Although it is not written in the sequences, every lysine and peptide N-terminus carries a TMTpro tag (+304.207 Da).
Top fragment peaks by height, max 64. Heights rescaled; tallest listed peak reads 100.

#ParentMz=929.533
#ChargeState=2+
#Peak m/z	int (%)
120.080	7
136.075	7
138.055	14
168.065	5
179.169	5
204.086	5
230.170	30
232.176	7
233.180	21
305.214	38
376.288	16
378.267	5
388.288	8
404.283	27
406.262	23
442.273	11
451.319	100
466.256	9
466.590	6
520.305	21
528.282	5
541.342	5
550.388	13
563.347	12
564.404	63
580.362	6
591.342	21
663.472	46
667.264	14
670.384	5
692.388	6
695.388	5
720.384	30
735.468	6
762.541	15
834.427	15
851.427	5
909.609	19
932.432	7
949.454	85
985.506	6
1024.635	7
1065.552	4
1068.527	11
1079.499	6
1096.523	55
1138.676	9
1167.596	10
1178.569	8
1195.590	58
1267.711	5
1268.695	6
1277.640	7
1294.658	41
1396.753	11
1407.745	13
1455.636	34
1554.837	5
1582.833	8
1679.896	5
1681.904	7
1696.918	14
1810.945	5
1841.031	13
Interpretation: TNAENDFVVLK
Probability: 0.99
Modified residues: only the fixed ones | Elemental formula: C71[13C]14H138N16[15N]4O25 | Theoretical neutral mass: 1857.0493 Da | Share of listed intensity explained: 68% | Bonds covered: 10 of 10 | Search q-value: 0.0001 | Species: Mus musculus
Peak assignments: 451.319 = y1, 949.454 = b6, 564.404 = y2, 1195.590 = b8, 1096.523 = b7, 663.472 = y3, 1294.658 = b9, 305.214 = intact tag, 720.384 = b4, 406.262 = b1, 591.342 = b3, 520.305 = b2, 909.609 = y5, 834.427 = b5, 762.541 = y4, 1407.745 = b10, 563.347 = a3, 1068.527 = a7, 1167.596 = a8, 1138.676 = y7, 1178.569 = b8-NH3, 932.432 = b6-NH3, 1277.640 = b9-NH3, 1024.635 = y6, 120.080 = Imm-F, 1079.499 = b7-NH3, 692.388 = a4, 378.267 = a1, 1267.711 = y8

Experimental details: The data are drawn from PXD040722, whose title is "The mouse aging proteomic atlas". Sample: Mus musculus. Tissue pulverised in liquid nitrogen; whole-tissue lysate in Laemmli buffer or low-soluble fraction after SDS/water washes; S-Trap trypsin digestion, TMT16plex labelling, high-pH RP fractionation; nano-LC C18 on Orbitrap Fusion Lumos, positive DDA. Sample details: strain: C57BL/6J; genotype: wild type; mixed in run: ages 6, 15, 24 and 30 months. Protease for the digest: trypsin. The mass spectrometer used for acquisition was Orbitrap Fusion Lumos.